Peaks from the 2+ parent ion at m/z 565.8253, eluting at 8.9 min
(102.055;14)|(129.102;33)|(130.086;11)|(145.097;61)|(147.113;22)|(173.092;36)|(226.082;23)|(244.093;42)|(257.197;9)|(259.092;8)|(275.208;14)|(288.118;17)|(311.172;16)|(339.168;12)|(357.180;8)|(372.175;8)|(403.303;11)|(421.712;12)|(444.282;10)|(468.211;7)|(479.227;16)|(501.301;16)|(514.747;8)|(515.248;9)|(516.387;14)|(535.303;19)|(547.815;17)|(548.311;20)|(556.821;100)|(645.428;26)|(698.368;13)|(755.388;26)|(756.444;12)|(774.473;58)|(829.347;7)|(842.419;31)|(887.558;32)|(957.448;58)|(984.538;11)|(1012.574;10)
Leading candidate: ENIEELKKK
P(correct): 99%
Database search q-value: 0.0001; Protein match: Pyruvate flavodoxin/ferredoxin oxidoreductase domain protein (Amuc_0799, B2UQ98); Protein's organism: Akkermansia muciniphila; Order not shown by the fragments: none
Assignments: 556.82 [prec-H2O^2+], 774.47 [y6], 244.09 [b2], 129.10 [y1-H2O], 887.56 [y7], 645.43 [y5], 226.08 [b2-H2O], 147.11 [y1], 501.30 [y8^2+], 516.39 [y4], 275.21 [y2], 102.06 [a1], 339.17 [b3-H2O], 130.09 [y1-NH3], 984.54 [b8], 403.30 [y3], 444.28 [y7^2+], 257.20 [y2-H2O], 372.18 [internal-IEE], 357.18 [b3], 259.09 [internal-EE], 468.21 [b4-H2O]
Looks chimeric with: TADSGYMTRK [z=2] - 173.09 [b2], 288.12 [b3], 535.30 [y4], 698.37 [y5], 755.39 [y6], 842.42 [y7], 957.45 [y8]

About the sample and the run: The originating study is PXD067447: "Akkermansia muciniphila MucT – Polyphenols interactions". organism=Akkermansia muciniphila ATCC BAA-835. Conditions of this sample: strain: MucT (ATCC BAA-835); material: cells; medium: basal medium; treatment: vehicle control; time: 12 h. The proteins had been digested by trypsin. The peptide ions were fragmented by HCD; the mass spectrometer was Orbitrap Exploris 480.